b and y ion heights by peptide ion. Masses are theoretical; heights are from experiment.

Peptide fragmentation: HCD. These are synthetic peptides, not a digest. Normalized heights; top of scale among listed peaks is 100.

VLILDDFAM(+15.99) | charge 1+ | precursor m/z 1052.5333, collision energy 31
166.053;41 [y1]
213.160;100 [b2]
237.090;70 [y2]
326.244;77 [b3]
384.159;19 [y3]
439.328;10 [b4]
499.186;7 [y4]
554.355;10 [b5]
614.213;5 [y5]
669.382;16 [b6]
727.297;13 [y6]
816.450;4 [b7]
840.381;5 [y7]

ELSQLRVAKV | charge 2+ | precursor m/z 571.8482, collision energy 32
118.086;16 [y1]
243.134;32 [b2]
246.181;32 [y2]
317.218;9 [y3]
330.166;4 [b3]
407.269;3 [y7^2]
450.785;40 [y8^2]
507.327;18 [y9^2]
513.309;29 [b9^2]
685.472;24 [y6]
727.410;10 [b6]
813.531;18 [y7]
826.478;12 [b7]
897.515;49 [b8]
900.562;100 [y8]
1013.647;3 [y9]
1025.610;10 [b9]

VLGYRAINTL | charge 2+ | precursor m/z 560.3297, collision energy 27
132.102;8 [y1]
213.160;43 [b2]
233.150;24 [y2]
270.181;6 [b3]
347.193;5 [y3]
444.259;6 [b8^2]
494.782;12 [b9^2]
510.795;6 [y9^2]
589.346;3 [b5]
660.383;4 [b6]
687.415;5 [y6]
773.467;22 [b7]
850.478;5 [y7]
887.510;29 [b8]
907.500;100 [y8]
988.557;11 [b9]
1020.584;14 [y9]

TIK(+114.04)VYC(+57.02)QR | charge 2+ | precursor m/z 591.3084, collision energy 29
175.119;10 [y1]
215.139;15 [b2]
303.178;6 [y2]
457.277;25 [b3]
463.208;24 [y3]
484.243;63 [y6^2]
540.785;9 [y7^2]
556.345;4 [b4]
626.271;83 [y4]
725.340;100 [y5]
967.478;97 [y6]
1080.562;1 [y7]

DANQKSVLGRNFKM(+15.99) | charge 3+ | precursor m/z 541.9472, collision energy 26
166.053;60 [y1]
534.287;40 [y9^2]
598.334;40 [y10^2]
662.364;20 [y11^2]
719.385;20 [y12^2]
729.894;100 [b13^2]

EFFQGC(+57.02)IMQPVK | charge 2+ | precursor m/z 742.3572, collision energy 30
147.113;17 [y1]
246.181;6 [y2]
277.118;37 [b2]
343.234;75 [y3]
424.187;4 [b3]
471.293;11 [y4]
530.768;2 [y9^2]
602.333;21 [y5]
604.302;2 [y10^2]
715.417;17 [y6]
875.448;20 [y7]
932.469;100 [y8]
1060.528;29 [y9]
1207.596;27 [y10]

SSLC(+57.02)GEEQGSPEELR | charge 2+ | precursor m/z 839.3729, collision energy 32
175.071;8 [b2]
175.119;24 [y1]
288.155;7 [b3]
288.203;21 [y2]
417.246;18 [y3]
448.186;4 [b4]
546.288;5 [y4]
634.250;4 [b6]
643.341;100 [y5]
730.373;29 [y6]
787.394;90 [y7]
915.453;45 [y8]
1044.496;57 [y9]
1173.538;17 [y10]
1230.560;78 [y11]
1390.590;40 [y12]

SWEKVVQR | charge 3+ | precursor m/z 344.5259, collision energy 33
175.119;78 [y1]
274.119;11 [b2]
303.178;49 [y2]
315.208;8 [y5^2]
402.246;90 [y3]
501.314;100 [y4]
629.409;27 [y5]
758.452;16 [y6]

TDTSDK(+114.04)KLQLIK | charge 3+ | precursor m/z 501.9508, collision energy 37
147.113;100 [y1]
217.082;99 [b2]
260.197;51 [y2]
373.281;27 [y3]
492.832;34 [y7^2]
501.340;20 [y4]
550.345;18 [y8^2]
593.861;24 [y9^2]
614.424;36 [y5]
644.385;19 [y10^2]
701.899;13 [y11^2]
742.519;31 [y6]
984.656;10 [y7]
1099.683;10 [y8]

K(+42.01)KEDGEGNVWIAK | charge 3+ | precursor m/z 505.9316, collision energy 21
147.113;19 [y1]
218.150;32 [y2]
259.160;2 [y4^2]
272.142;2 [b4^2]
300.653;2 [b5^2]
308.694;7 [y5^2]
331.234;26 [y3]
365.174;62 [b6^2]
365.716;6 [y6^2]
393.685;25 [b7^2]
394.227;16 [y7^2]
450.707;55 [b8^2]
487.259;7 [y9^2]
517.313;100 [y4]
543.277;9 [b4]
593.280;17 [b10^2]
600.299;10 [b5]
616.382;45 [y5]
649.822;11 [b11^2]
685.341;6 [b12^2]
729.341;33 [b6]
730.425;25 [y6]
786.363;12 [b7]
787.446;54 [y7]
900.406;26 [b8]
999.474;6 [b9]